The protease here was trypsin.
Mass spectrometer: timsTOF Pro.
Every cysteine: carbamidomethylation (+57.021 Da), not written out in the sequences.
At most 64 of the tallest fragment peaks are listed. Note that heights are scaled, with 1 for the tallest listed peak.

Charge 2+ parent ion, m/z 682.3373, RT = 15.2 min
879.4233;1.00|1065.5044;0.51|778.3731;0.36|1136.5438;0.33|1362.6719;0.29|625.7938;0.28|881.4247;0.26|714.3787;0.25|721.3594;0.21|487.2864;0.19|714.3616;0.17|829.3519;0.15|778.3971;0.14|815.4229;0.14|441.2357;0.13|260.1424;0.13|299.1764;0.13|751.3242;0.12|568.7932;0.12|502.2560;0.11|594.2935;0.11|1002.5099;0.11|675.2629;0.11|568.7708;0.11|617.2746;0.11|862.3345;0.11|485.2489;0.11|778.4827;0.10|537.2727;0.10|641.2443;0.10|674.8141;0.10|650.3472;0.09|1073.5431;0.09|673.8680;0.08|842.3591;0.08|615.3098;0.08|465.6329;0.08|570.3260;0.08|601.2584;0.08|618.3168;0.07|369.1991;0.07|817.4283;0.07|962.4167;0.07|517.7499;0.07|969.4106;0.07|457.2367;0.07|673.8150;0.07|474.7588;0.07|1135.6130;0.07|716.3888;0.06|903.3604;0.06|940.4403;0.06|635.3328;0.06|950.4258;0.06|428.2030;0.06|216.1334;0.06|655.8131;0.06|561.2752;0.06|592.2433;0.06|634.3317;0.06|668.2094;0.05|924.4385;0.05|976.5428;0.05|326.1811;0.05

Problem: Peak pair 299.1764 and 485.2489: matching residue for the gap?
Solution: The gap amounts to 186.0725; the matching residue is tryptophan (W) at residue mass 186.0793.

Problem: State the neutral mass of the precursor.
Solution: 1362.660 Da; that is (m/z − 1.00728) times 2.

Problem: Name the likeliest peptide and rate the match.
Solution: INAWTGSM[Oxidation]PDKK, very strong

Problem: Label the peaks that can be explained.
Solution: b3 = 299.1764 | b4 = 485.2489 | y4 = 487.2864 | y10++ = 568.7708 | y5-CH4SO = 570.3260 | y11-NH3++ = 617.2746 | y11++ = 625.7938 | y5 = 634.3317 | precursor-NH3++ = 673.8150 | y7-CH4SO = 714.3787 | y6 = 721.3594 | y7 = 778.3731 | y8-CH4SO = 815.4229 | y8 = 879.4233 | y9 = 1065.5044 | y10 = 1136.5438